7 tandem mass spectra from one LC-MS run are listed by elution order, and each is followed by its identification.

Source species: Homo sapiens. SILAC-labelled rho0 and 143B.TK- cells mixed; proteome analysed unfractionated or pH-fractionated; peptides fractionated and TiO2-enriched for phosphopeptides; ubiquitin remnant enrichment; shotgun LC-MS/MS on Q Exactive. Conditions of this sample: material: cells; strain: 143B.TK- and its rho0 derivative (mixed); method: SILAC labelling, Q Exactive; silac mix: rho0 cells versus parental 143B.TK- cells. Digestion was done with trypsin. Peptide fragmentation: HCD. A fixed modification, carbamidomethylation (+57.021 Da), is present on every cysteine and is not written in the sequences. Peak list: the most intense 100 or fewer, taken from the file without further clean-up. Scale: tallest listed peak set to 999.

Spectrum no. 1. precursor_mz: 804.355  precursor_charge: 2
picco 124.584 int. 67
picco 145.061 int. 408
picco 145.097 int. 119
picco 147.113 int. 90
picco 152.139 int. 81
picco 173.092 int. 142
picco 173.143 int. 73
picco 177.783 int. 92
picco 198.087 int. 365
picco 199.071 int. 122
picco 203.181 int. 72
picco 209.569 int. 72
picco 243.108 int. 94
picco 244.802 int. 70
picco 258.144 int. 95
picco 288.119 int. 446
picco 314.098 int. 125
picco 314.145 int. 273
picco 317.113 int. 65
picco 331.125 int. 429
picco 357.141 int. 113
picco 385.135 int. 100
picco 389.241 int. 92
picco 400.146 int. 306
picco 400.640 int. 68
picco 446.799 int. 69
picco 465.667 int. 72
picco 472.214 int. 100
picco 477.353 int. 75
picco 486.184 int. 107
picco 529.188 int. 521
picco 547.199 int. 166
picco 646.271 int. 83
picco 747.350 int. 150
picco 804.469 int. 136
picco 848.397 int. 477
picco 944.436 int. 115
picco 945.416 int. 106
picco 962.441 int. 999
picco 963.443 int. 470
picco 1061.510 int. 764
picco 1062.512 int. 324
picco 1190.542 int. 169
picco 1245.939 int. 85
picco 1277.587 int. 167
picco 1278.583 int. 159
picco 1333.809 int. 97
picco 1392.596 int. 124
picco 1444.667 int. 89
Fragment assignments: y8 962.44, y9 1061.51, b5-H2O 529.19, y7 848.40, y8 iso1 963.44, b3 331.13, b1 145.06, b2-H2O 198.09, y9 iso1 1062.51, b4-H2O 400.15, y10 1190.54, y11 1277.59, b5 547.20, y11 iso1 1278.58, y6 747.35, y12 1392.60, y8-H2O 944.44, y8-NH3 945.42, y2-H2O 258.14, y3 389.24, y1 147.11, b6 646.27
Top hit: (+43.01)-TADSEVNTDQDIEK, near certain
Neutral mass: 1606.695 Da
Order taken from the database: D9-D11, I12-E13

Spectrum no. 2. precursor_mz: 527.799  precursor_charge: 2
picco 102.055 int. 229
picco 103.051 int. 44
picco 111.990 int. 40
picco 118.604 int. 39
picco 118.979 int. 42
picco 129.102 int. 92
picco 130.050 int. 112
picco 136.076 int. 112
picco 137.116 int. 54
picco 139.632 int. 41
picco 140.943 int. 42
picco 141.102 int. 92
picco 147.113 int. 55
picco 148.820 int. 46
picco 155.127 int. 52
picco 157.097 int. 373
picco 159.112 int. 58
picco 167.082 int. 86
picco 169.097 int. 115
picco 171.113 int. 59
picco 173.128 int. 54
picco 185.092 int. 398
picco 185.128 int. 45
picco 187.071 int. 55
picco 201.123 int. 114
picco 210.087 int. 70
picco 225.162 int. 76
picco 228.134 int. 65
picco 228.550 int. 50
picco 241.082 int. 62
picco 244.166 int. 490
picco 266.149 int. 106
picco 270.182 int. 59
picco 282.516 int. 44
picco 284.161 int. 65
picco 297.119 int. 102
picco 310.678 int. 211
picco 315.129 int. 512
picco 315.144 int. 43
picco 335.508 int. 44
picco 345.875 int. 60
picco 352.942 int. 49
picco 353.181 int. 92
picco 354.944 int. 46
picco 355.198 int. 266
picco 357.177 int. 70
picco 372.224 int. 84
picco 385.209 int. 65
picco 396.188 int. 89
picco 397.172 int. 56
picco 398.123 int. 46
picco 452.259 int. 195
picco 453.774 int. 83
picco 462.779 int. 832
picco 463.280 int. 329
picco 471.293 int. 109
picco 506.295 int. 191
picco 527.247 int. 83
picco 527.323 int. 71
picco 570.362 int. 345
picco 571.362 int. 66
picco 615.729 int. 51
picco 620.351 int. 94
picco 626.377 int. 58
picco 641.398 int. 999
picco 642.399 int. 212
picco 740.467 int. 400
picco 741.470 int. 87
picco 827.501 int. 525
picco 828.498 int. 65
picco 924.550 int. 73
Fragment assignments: y6 641.40, y9 2+ 462.78, y8 827.50, b3 315.13, y2 244.17, y7 740.47, internal-PS 185.09, internal-PS-CO 157.10, y5 570.36, y9 2+ iso1 463.28, y3-NH3 355.20, y6 iso1 642.40, y4 471.29, internal-PSV-H2O 266.15, b3-H2O 297.12, y1-H2O 129.10, b4-H2O 396.19, y7 iso1 741.47, internal-PS-H2O 167.08, y3 372.22, y9-H2O 2+ 453.77, y9 924.55, b2-H2O 210.09, y5 iso1 571.36, y8 iso1 828.50, internal-PSV 284.16, internal-VQ 228.13, internal-VA 171.11, internal-VAV 270.18, y1 147.11, a1 103.05
Top hit: (+43.01)-SPSVAVVQPK, near certain
Neutral mass: 1053.583 Da
Order taken from the database: none

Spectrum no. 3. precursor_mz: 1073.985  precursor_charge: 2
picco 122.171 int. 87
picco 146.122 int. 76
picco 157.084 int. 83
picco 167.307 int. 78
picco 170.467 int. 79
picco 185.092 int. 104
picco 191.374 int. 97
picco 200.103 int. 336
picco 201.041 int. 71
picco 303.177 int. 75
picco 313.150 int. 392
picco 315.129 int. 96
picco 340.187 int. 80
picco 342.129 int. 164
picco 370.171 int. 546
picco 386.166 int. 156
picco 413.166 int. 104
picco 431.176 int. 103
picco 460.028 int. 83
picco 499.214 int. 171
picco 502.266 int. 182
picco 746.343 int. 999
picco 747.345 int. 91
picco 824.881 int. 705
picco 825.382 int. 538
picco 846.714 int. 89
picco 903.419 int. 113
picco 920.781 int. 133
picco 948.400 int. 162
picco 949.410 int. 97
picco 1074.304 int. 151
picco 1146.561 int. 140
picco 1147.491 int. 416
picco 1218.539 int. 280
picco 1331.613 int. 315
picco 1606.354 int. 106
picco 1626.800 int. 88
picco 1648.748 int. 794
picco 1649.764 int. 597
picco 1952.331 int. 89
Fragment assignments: y7 746.34, y16 1648.75, y16 2+ 824.88, y16 iso1 1649.76, b4 370.17, y16 2+ iso1 825.38, y11 1147.49, b3 313.15, internal-AQ 200.10, y13 1331.61, y12 1218.54, internal-PGYLA 502.27, b5 499.21, y9 948.40, internal-AQGE 386.17, b2 185.09, y9 iso1 949.41, internal-QGE 315.13, y7 iso1 747.35
Top hit: (+42.01)-AAQGEPGYLAAQSDPGSNSER, very likely
Neutral mass: 2145.955 Da
Order taken from the database: A1-A2, P6-Y8, A11-Q12, S13-D14, P15-R21

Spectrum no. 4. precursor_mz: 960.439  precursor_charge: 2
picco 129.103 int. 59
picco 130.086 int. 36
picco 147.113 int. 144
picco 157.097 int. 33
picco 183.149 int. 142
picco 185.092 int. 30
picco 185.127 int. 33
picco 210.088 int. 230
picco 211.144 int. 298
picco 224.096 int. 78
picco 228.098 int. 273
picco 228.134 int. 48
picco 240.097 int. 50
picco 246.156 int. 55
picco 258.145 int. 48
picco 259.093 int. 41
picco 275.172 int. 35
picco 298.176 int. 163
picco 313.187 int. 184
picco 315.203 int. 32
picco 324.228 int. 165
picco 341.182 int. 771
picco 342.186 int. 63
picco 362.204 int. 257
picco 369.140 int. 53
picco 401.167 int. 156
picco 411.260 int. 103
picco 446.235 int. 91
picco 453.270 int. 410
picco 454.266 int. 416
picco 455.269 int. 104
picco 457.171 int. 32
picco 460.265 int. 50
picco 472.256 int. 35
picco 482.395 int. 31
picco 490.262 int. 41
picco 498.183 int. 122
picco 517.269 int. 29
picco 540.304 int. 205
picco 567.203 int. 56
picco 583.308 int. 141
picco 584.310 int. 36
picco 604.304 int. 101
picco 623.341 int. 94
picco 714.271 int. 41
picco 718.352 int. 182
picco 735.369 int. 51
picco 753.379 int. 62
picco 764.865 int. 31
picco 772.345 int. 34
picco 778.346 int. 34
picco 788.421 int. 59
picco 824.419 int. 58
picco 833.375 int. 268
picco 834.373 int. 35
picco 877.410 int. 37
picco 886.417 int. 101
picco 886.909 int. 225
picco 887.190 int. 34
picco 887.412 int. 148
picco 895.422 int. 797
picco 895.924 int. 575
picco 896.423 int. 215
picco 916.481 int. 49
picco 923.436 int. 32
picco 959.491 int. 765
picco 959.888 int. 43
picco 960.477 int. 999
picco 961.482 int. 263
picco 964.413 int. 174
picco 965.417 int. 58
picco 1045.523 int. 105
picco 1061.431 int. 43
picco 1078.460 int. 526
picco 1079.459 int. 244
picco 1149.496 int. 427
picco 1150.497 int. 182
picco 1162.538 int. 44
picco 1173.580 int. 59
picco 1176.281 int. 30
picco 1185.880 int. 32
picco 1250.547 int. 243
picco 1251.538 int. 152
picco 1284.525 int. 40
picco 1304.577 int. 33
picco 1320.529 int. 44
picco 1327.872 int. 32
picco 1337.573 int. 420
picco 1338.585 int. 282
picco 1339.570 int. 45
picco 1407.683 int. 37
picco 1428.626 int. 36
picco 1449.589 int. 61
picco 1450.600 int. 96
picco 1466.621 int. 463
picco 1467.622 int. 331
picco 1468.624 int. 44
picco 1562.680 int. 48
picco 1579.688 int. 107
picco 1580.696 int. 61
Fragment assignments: y16 2+ 895.42, b3 341.18, y16 2+ iso1 895.92, y9 1078.46, y13 1466.62, y10 1149.50, y12 1337.57, b4 454.27, internal-PLIE 453.27, y13 iso1 1467.62, internal-PL 211.14, y12 iso1 1338.59, b2 228.10, y7 833.38, y3 362.20, y9 iso1 1079.46, y11 1250.55, b2-H2O 210.09, y16-NH3 2+ 886.91, y16 2+ iso2 896.42, internal-PLIES 540.30, a3 313.19, y6 718.35, y10 iso1 1150.50, y8 964.41, internal-PLI 324.23, y16-NH3 2+ iso1 887.41, y1 147.11, internal-PL-CO 183.15, b5 583.31, b4 iso1 455.27, y5 604.30, y16-H2O 2+ 886.42, y13-NH3 iso1 1450.60, b3 iso1 342.19, b7-H2O 753.38, y13-NH3 1449.59, y1-H2O 129.10, b8-H2O 824.42, y8 iso1 965.42, y14-NH3 1562.68, y2-NH3 258.15, y13 iso2 1468.62, y9-NH3 1061.43, y4 490.26, b5 iso1 584.31, y1-NH3 130.09, y4-H2O 472.26, y7 iso1 834.37, y2 275.17
Top hit: (+43.01)-SPLIESTANMDNNQSQK, near certain
Neutral mass: 1918.863 Da
Order taken from the database: none

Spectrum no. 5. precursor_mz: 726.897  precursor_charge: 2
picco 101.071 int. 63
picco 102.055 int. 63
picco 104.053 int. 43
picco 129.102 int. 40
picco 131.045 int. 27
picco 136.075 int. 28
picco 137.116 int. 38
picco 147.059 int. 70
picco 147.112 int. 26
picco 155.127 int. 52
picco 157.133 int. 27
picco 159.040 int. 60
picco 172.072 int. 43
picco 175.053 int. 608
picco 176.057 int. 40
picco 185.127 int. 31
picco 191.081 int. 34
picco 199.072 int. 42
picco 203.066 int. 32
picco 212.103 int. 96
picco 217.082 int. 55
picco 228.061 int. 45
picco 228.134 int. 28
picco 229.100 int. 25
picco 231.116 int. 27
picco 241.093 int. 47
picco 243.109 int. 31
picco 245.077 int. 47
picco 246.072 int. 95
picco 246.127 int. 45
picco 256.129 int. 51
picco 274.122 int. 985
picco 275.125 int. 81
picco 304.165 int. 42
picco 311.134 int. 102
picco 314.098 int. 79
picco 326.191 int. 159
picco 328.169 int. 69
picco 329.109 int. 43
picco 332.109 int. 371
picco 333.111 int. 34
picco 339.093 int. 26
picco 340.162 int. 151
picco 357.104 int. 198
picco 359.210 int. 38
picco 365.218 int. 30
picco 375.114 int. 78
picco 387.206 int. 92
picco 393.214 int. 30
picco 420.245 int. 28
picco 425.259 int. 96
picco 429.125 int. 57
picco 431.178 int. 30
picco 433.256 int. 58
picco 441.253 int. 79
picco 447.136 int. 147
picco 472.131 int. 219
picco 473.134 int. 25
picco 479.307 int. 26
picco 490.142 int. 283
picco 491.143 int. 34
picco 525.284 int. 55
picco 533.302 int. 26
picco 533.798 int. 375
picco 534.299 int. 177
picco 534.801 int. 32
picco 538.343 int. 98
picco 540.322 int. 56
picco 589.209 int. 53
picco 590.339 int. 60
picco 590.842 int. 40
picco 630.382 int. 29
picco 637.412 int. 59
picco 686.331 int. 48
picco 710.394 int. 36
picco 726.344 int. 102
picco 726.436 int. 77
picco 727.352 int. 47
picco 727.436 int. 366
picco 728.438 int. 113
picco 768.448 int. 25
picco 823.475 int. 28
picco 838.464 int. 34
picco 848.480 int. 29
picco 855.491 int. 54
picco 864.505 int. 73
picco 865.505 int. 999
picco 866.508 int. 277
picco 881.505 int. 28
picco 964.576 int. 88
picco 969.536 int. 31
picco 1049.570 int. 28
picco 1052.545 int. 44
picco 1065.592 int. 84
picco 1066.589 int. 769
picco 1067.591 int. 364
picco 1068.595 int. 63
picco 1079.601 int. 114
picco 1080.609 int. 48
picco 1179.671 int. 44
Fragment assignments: b2 274.12, y10 1066.59, b1 175.05, y10 2+ 533.80, y10 iso1 1067.59, y10 2+ iso1 534.30, internal-PNQ 340.16, b3 387.21, b2 iso1 275.13, a1 147.06, y10 iso2 1068.60, imm Q 101.07, y11 2+ 590.34, y10-NH3 2+ 525.28, y8 855.49, a2 246.13, y11 1179.67, imm M 104.05, y1-H2O 129.10, b1 iso1 176.06, y11 2+ iso1 590.84, a3 359.21, y8-NH3 838.46, y10 2+ iso2 534.80, y9 969.54, y6 630.38, y4 420.25, y10-NH3 1049.57, y1 147.11
Top hit: (+43.01)-MVIPNQPPLTATK, near certain
Neutral mass: 1451.779 Da
Order taken from the database: Q6-P7, P8-L9, T10-T12

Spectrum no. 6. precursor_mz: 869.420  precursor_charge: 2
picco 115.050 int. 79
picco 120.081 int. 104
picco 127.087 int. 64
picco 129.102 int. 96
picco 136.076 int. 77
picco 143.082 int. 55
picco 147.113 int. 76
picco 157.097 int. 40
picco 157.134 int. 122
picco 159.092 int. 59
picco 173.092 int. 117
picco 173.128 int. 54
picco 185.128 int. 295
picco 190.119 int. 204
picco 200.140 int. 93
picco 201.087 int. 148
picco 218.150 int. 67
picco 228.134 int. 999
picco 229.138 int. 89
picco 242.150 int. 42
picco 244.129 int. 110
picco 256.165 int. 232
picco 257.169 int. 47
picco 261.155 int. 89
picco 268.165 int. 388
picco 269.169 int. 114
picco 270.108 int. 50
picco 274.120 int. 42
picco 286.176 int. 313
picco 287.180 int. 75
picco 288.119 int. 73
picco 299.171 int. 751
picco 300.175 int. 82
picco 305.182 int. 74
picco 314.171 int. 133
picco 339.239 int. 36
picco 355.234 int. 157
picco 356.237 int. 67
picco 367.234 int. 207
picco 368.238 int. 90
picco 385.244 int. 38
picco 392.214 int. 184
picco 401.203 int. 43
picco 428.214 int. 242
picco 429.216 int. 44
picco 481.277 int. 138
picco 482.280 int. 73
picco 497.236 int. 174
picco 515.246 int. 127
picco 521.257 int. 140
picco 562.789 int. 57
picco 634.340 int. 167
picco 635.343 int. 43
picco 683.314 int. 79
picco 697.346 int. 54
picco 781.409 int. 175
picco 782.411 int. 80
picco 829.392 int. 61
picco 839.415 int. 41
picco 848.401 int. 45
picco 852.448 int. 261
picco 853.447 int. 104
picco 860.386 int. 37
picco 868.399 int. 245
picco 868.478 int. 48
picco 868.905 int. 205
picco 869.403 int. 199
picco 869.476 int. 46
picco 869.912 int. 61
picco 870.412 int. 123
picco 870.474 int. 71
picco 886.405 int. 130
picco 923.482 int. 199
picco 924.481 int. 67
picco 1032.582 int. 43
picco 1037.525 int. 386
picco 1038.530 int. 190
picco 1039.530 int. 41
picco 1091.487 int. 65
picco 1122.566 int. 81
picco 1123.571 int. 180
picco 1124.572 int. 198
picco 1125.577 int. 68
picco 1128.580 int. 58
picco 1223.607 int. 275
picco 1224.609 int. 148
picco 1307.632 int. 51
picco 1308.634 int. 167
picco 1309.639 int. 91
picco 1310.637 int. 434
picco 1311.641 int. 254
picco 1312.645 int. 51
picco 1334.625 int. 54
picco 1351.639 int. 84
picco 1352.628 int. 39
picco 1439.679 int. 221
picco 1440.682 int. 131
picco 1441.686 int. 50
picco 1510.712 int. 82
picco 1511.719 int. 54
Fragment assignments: b2 228.13, b3 299.17, y12 1310.64, y10 1037.53, internal-LA 185.13, y11 1223.61, y8 852.45, y12 iso1 1311.64, b4 428.21, y13 1439.68, y9 923.48, y10 iso1 1038.53, y4 392.21, y7 781.41, b5-H2O 497.24, y6 634.34, internal-AE 201.09, y11 iso1 1224.61, y5 521.26, internal-LAE 314.17, y13 iso1 1440.68, b8 886.41, b5 515.25, internal-LA-CO 157.13, internal-AE-CO 173.09, imm F 120.08, y8 iso1 853.45, y1-H2O 129.10, a2 200.14, b2 iso1 229.14, b3 iso1 300.18, y14 1510.71, y7 iso1 782.41, b1 115.05, b6-H2O 683.31, y1 147.11, y3 305.18, internal-AES 288.12, y2 218.15, y9 iso1 924.48, imm W 159.09, internal-AA 143.08, y14 iso1 1511.72, y12 iso2 1312.65, y13 iso2 1441.69, internal-AES-H2O 270.11, b4 iso1 429.22, internal-LAES 401.20, y6 iso1 635.34, internal-SW 274.12, y10 iso2 1039.53
Top hit: (+43.01)-ALAESWNAAFLESSAK, very likely
Neutral mass: 1736.825 Da
Order taken from the database: none

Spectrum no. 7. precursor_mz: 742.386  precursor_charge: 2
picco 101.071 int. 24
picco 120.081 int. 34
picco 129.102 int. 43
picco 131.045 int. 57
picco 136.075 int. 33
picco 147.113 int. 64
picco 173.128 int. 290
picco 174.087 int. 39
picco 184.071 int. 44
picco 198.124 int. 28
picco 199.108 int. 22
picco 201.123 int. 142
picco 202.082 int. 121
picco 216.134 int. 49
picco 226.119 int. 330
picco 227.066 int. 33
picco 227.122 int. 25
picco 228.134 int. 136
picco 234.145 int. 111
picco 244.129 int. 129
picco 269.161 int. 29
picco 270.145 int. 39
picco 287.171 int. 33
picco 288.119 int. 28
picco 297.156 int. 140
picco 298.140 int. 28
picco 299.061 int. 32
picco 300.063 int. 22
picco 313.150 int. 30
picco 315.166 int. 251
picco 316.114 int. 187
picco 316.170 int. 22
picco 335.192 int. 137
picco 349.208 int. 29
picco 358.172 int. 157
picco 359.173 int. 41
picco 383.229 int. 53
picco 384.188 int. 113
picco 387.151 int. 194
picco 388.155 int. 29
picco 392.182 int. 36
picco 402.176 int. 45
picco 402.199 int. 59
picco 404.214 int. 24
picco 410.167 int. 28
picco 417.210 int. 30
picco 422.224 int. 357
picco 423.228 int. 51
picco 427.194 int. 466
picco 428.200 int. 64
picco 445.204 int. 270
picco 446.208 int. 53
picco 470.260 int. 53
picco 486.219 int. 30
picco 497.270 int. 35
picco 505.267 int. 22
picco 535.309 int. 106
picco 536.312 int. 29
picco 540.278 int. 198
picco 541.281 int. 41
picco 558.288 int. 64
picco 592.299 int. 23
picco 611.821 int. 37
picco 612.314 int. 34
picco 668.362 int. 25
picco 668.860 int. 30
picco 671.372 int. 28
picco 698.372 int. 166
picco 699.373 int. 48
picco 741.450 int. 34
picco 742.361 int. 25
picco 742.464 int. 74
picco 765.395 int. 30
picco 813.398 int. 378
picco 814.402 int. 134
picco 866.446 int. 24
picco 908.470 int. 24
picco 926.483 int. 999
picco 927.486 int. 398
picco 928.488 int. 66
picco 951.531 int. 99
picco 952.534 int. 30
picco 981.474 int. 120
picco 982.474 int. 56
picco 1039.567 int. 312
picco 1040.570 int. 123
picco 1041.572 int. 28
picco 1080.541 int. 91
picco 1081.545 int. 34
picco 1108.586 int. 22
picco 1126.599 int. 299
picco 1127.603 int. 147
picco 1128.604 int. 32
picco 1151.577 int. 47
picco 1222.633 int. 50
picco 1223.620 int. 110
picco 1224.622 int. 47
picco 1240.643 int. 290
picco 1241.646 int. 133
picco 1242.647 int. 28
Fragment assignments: y8 926.48, b4-H2O 427.19, y8 iso1 927.49, y7 813.40, y4 422.22, b2-H2O 226.12, y9 1039.57, y10 1126.60, internal-SI-CO 173.13, y11 1240.64, b4 445.20, internal-INS 315.17, b5-H2O 540.28, y6 698.37, b3 358.17, y10 iso1 1127.60, internal-SI 201.12, internal-INS-H2O 297.16, y3 335.19, internal-IN 228.13, y7 iso1 814.40, y11 iso1 1241.65, b2 244.13, y9 iso1 1040.57, internal-NS 202.08, y2 234.15, y11-NH3 1223.62, y5 535.31, y8 iso2 928.49, b5 558.29, y1 147.11, b4-H2O iso1 428.20, b1 131.05, b4 iso1 446.21, y4 iso1 423.23, y11-H2O 1222.63, a2 216.13, y6 iso1 699.37, y11-NH3 iso1 1224.62, internal-NS-H2O 184.07, y1-H2O 129.10, b3 iso1 359.17, b5-H2O iso1 541.28, internal-NS-CO 174.09, y11-H2O 2+ 611.82, internal-LDY 392.18, y11-NH3 2+ 612.31, imm Y 136.08, y10 iso2 1128.60, y12-NH3 2+ 668.86, a4 417.21, y5 iso1 536.31, y9 iso2 1041.57, b6 671.37, y11 iso2 1242.65, b2-H2O iso1 227.12, y12-H2O 2+ 668.36, y4-H2O 404.21, y8-H2O 908.47, y10-H2O 1108.59, internal-ILDY 505.27, internal-INS iso1 316.17
Top hit: (+43.01)-SINSILDYISTSK, near certain
Neutral mass: 1482.757 Da
Order taken from the database: none